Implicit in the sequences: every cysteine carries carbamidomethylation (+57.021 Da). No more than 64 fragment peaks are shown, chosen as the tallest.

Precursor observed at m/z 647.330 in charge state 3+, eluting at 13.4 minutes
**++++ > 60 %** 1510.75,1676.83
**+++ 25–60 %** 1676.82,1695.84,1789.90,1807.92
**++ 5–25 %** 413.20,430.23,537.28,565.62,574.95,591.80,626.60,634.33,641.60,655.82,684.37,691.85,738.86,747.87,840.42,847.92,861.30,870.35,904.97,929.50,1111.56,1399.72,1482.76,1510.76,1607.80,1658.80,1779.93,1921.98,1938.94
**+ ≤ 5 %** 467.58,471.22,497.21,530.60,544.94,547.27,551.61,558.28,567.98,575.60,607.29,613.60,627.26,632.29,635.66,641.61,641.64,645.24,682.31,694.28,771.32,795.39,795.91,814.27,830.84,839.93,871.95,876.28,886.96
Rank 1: LSPLHHIMSHASAQPSLN
Probability: 90%
Modifications: none | Cleavages seen: 6 of 17 | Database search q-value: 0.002 | Protein match: YqgE/AlgH family protein (Amuc_1764, B2UMM6) | Taxon: Akkermansia muciniphila | Neutral mass: 1938.968 Da | Order taken from the database: L1-M8, S9-A13
Identified fragments: y4-NH3 at 413.20; y4 at 430.23; y5 at 558.28; b13^2+ at 691.85; b15-H2O^2+ at 795.39; b16^2+ at 847.92; b8 at 929.50; a14 at 1482.76; b14 at 1510.76; b15 at 1607.80; b16-H2O at 1676.83; a17 at 1779.93; b17-H2O at 1789.90; b17 at 1807.92

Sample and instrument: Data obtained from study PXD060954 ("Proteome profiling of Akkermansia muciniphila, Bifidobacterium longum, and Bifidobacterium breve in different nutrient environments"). The sample originates from Akkermansia muciniphila ATCC BAA-835. Sample conditions: strain: ATCC BAA-835; treatment: monoculture; medium: BHI base medium; material: cell pellet; time: 24 h. Proteolytic enzyme: trypsin. Mass spectrometer: timsTOF Pro.